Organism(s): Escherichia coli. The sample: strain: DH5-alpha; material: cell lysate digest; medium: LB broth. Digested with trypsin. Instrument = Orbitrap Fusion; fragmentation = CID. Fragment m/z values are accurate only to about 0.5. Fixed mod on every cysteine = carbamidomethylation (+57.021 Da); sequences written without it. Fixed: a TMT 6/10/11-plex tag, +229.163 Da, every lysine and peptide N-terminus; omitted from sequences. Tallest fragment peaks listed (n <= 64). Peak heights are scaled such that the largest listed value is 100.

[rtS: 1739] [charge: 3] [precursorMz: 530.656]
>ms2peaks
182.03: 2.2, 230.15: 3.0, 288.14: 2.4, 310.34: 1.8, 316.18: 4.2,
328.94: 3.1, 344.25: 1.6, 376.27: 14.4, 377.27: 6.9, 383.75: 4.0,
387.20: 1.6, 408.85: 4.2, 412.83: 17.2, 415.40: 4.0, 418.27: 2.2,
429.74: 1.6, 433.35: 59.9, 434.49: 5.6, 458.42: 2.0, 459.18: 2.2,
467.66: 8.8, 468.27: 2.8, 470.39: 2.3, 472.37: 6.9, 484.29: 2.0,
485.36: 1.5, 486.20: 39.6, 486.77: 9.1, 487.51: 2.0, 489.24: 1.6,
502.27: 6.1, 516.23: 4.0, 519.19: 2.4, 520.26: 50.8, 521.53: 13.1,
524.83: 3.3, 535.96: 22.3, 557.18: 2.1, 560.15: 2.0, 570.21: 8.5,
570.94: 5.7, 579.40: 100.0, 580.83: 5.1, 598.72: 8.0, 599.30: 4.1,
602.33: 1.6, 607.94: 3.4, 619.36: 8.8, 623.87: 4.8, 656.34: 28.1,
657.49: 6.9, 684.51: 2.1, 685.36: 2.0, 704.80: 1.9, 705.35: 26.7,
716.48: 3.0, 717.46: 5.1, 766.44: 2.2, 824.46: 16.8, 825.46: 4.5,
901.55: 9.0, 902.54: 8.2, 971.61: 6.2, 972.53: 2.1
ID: AAANVPAFVSGK
How sure: 99%
Elemental formula: C67[13C]8H122N16[15N]2O19
Theoretical neutral mass: 1588.9343 Da
Protein: DNA-binding protein HU-alpha (hupA, P0ACF2)
Residues: 72-83
Taxon: Escherichia coli
Neutral mass: 1588.946 Da
Peak labels: a2 = 344.25 | y1 = 376.27 | y5^2+ = 383.75 | b7^2+ = 412.83 | y2 = 433.35 | y2 isotope = 434.49 | y7^2+ = 467.66 | b8^2+ = 486.20 | y3-H2O = 502.27 | y3 = 520.26 | b9^2+ = 535.96 | b10^2+ = 579.40 | b11-H2O^2+ = 598.72 | b11^2+ = 607.94 | y4 = 619.36 | b5 = 656.34 | b5 isotope = 657.49 | y5 = 766.44 | b7 = 824.46 | b7 isotope = 825.46 | b8 = 971.61 | b8 isotope = 972.53